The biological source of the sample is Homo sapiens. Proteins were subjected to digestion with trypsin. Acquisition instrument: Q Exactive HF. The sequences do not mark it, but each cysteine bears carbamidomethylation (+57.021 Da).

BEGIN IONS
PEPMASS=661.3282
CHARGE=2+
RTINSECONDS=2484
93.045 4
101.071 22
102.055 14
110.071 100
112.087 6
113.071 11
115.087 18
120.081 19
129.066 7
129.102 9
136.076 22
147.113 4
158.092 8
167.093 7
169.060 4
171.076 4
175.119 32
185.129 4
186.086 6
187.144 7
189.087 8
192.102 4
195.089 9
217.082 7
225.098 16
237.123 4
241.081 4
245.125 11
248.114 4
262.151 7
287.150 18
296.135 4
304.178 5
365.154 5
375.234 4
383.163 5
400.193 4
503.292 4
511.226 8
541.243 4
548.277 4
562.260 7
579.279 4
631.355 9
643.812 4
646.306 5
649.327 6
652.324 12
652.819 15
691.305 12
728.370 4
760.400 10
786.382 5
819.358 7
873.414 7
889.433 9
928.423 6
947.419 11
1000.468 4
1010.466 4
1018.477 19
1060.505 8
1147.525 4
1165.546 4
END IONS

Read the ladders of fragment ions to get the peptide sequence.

The precursor sits at m/z 661.3282 with charge 2+, so the neutral mass is 1320.642 Da.

y series | from C-terminus | start H2O + H+ (19.018):
y1 175.119: +156.101 = R
y2 262.151: +87.032 = S
y3 375.234: +113.083 = L/I
y4 503.292: +128.058 = Q
y5 631.355: +128.063 = Q
y6 760.400: +129.045 = E
y7 889.433: +129.033 = E
y8 1018.477: +129.044 = E
Whole peptide (MH+) minus the last y ion: 303.17 = tentatively F + R, order unknown

b series read N-terminus first; origin at a proton (1.007):
b2 304.178: +303.171 = tentatively F + R, order unknown
b4 562.260: +258.082 = possibly E + E
b5 691.305: +129.045 = E
b6 819.358: +128.053 = Q
b7 947.419: +128.061 = Q
b8 1060.505: +113.086 = L/I
b9 1147.525: +87.020 = S
From the last b ion to the whole peptide (MH+ - H2O): 156.11 = R

From these steps alone: (303.171 Da)EEEQQLSR. Read L as L or I.

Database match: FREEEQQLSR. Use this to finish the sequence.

303.171 = FR (calculated 303.170)
Peptide mass: 1320.642 Da (calculated).

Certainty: firm, 99%
Explained peaks:
175.119	y1
101.071	imm(Q)
1018.477	y8
120.081	imm(F)
287.150	b2-NH3
652.819	prec-NH3^2
102.055	imm(E)
652.324	prec-H2O^2
691.305	b5
245.125	y2-NH3
947.419	b7
760.400	y6
631.355	y5
889.433	y7
158.092	y1-NH3
1060.505	b8
562.260	b4
262.151	y2
819.358	b6
112.087	imm(R-NH3)
304.178	b2
1000.468	y8-H2O
375.234	y3
579.279	y9-NH3^2
1147.525	b9
503.292	y4